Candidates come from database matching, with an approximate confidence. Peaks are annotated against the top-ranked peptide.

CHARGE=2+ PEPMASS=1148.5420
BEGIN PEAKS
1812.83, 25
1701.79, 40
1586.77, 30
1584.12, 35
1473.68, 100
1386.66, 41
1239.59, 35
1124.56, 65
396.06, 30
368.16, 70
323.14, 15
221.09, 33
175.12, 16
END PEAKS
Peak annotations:
1473.68: y12
368.16: b3
1124.56: y9
1386.66: y11
1701.79: y14
1239.59: y10
221.09: b2
1586.77: y13
1812.83: y15-NH3
175.12: y1
Best candidate: GYFVQDISFDFFNYAGLHR - confident
PTMs: none; Precursor mass error: -2.4 ppm; Bond coverage: 9 of 18; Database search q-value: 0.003; Protein: Beta-glucuronidase (Gusb, P06760); Organism: Rattus norvegicus

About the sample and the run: Source organism: Rattus norvegicus. Recorded for this sample: method: nanoLC-MS/MS, data-dependent acquisition, label-free. Peptides were generated by digestion with trypsin.